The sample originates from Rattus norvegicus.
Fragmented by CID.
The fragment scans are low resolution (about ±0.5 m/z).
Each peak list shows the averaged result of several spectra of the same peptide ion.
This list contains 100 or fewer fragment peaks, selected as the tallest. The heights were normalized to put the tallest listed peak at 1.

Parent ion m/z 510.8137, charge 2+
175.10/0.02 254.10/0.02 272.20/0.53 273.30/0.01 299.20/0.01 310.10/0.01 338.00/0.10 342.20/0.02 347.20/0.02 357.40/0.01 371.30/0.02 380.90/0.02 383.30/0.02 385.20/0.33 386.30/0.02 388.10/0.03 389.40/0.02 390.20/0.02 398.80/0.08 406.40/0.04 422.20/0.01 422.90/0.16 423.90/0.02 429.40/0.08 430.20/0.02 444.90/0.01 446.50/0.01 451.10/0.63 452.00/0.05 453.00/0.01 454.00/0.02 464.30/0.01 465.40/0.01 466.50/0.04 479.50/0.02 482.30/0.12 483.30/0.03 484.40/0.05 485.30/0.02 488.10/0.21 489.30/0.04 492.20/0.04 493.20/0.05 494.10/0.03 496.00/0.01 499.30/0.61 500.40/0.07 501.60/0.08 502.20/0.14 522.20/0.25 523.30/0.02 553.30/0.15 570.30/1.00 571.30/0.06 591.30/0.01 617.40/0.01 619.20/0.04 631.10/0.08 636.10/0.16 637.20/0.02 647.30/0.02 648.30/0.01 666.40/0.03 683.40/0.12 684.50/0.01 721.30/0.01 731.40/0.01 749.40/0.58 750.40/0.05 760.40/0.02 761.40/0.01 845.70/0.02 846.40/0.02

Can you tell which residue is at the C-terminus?
R (arginine).

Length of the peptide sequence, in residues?
The peptide is 9 residues long.

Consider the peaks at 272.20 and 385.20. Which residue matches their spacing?
They sit 113.00 apart, and that matches leucine or isoleucine (L/I) (residue mass 113.08).

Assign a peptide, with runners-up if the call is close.
Q(pyro)LLLANLPR 99%

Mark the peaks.
| m/z | ion |
|---|---|
| 175.10 | y(1) +R |
| 272.20 | y(2) +P |
| 385.20 | y(3) +L |
| 499.30 | y(4) +N |
| 570.30 | y(5) +A |
| 683.40 | y(6) +L |
| 398.80 | y(7)(2+) +L |
| 338.00 | b(3) +Q(pyro)LL |
| 451.10 | b(4) +L |
| 522.20 | b(5) +A |
| 636.10 | b(6) +N |
| 749.40 | b(7) +L |
| 482.30 | y(4)-NH3 |
| 553.30 | y(5)-NH3 |
| 666.40 | y(6)-NH3 |
| 619.20 | b(6)-NH3 |
| 501.60 | parent-H2O(2+) |
| 386.30 | y(3)+i |
| 452.00 | b(4)+i |
| 483.30 | y(4)-NH3+i |
| 500.40 | y(4)+i |
| 523.30 | b(5)+i |
| 571.30 | y(5)+i |
| 637.20 | b(6)+i |
| 684.50 | y(6)+i |
| 750.40 | b(7)+i |

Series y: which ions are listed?
y1, y2, y3, y4, y5, y6 and y7.

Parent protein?
11-beta-hydroxysteroid dehydrogenase type 2 (Hsd11b2, P50233), residues 281 to 289.

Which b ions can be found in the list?
b3, b4, b5, b6 and b7.

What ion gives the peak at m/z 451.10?
The ion b(4) accounts for m/z 451.10: the first 4 residues (QLLL), charge 1+.